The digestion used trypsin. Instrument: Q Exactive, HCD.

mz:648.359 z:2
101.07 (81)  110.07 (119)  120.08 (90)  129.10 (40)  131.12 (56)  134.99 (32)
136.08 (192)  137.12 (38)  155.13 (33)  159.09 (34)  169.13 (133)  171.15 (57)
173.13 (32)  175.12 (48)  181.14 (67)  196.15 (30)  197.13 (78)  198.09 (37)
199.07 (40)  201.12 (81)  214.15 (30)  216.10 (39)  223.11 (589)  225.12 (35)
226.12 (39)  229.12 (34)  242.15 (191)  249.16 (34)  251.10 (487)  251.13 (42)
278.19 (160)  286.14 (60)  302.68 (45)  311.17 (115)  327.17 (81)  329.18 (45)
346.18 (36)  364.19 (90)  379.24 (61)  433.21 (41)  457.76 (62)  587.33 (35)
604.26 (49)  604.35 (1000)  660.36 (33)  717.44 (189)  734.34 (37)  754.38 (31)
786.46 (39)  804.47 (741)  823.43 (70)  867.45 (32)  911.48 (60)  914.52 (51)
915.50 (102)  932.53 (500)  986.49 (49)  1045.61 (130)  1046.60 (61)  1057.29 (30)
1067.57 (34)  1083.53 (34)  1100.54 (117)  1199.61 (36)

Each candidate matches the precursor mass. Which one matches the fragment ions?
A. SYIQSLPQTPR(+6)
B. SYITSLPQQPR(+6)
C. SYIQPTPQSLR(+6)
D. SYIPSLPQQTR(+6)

Option A. b and y ions that find a matching peak: 11 for A, 6 for B, 6 for C and 5 for D.

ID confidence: 99%
Explained peaks: 101.07 imm. Q; 136.08 imm. Y; 173.13 internal SL-CO; 181.14 y1+; 198.09 internal QS-H2O; 201.12 internal SL; 214.15 internal IQ-CO; 216.10 internal QS; 223.11 a2+; 226.12 internal PQ; 242.15 internal IQ; 251.10 b2+; 278.19 y2+; 302.68 y5++; 311.17 internal IQS-H2O; 327.17 internal PQT; 329.18 internal IQS; 346.18 b3-H2O+; 364.19 b3+; 379.24 y3+; 457.76 y8-H2O++; 587.33 y5-NH3+; 604.35 y5+; 717.44 y6+; 786.46 y7-H2O+; 804.47 y7+; 914.52 y8-H2O+; 915.50 y8-NH3+; 932.53 y8+; 1045.61 y9+